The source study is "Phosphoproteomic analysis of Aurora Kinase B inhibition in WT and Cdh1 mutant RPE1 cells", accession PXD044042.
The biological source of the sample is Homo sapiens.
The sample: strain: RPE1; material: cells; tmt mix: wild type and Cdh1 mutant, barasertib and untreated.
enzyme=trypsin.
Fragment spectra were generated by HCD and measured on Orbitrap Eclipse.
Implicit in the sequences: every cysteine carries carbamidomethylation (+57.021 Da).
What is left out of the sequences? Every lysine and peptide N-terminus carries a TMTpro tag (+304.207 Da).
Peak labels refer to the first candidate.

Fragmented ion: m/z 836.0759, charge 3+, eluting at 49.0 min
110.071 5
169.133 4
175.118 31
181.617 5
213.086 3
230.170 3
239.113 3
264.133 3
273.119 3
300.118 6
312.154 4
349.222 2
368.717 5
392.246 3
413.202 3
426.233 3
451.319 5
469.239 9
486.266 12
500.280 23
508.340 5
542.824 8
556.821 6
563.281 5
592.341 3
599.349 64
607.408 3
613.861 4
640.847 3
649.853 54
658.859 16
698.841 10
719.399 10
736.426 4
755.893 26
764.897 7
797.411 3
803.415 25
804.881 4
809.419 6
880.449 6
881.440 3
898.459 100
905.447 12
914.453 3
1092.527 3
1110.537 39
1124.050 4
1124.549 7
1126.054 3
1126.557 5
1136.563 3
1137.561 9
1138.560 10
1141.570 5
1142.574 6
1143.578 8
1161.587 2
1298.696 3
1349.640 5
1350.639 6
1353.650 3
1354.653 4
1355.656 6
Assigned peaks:
- 175.12: y1
- 213.09: internal DP
- 273.12: y2-NH3
- 300.12: internal DPS
- 312.15: internal PVD
- 368.72: b4²⁺
- 392.25: b1
- 413.20: internal PSDL
- 469.24: y4-NH3
- 486.27: y4
- 500.28: b7-H3PO4²⁺
- 556.82: b8-H3PO4²⁺
- 592.34: b9-H3PO4²⁺
- 599.35: y5
- 649.85: b10-H3PO4²⁺
- 698.84: b10²⁺
- 719.40: b4-NH3
- 736.43: b4
- 755.89: b12-H3PO4²⁺
- 803.42: prec-H3PO4³⁺
- 804.88: b12²⁺
- 880.45: y8-H2O
- 881.44: y8-NH3
- 898.46: y8
- 905.45: b15-H3PO4²⁺
- 1092.53: y10-H2O
- 1110.54: y10
- 1298.70: b10-H3PO4
Peptide: SSTRPPS(ph)IADPDPSDLPVDR (near certain, 99%)
Mods: phosphorylation on S7; Monoisotopic mass: 2505.2073 Da; Matched intensity: 72%; Bond coverage: 7 of 19; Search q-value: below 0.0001; Source protein: WW domain binding protein 1-like (WBP1L, Q9NX94); Taxon: Homo sapiens; Neutral mass: 2505.206 Da; Residues the ladder does not order: S2-R4, P5-D10, P11-D12, P13-D15, P17-D19